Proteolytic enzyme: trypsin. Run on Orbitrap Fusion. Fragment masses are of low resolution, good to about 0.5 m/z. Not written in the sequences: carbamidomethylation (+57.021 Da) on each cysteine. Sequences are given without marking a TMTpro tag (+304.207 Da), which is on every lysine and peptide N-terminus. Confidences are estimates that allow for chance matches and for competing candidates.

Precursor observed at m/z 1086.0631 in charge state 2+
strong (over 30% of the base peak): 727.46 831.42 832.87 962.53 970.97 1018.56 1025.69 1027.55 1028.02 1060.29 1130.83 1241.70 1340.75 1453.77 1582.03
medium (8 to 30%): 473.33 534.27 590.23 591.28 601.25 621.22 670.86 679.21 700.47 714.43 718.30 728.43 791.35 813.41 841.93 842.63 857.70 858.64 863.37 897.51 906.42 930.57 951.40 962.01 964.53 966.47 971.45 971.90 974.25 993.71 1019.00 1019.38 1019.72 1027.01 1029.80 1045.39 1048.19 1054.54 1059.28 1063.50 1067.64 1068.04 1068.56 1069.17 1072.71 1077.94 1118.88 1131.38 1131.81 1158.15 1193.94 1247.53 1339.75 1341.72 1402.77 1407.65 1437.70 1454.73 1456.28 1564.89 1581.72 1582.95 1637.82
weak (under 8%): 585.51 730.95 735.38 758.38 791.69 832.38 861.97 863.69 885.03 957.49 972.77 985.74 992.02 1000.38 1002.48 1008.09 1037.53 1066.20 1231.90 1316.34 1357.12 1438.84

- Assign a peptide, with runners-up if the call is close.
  {"TQGGSQTNYVLQTEELV": "confident, 99%"}

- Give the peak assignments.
  b10 at 1340.75, b9 at 1241.70, b11 at 1453.77, y7 at 831.42, b12 at 1581.72, b10 13C at 1341.72, y8 at 930.57, b11 13C at 1454.73, b7 at 964.53, y5 at 590.23, y6 or b5-17 at 718.30, b6 at 863.37, b12-17 at 1564.89, b2 at 534.27, y15 at 1637.82, b5 at 735.38, y7 13C at 832.38

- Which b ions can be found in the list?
  b2, b5, b6, b7, b9, b10, b11 and b12.

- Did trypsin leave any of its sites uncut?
  None.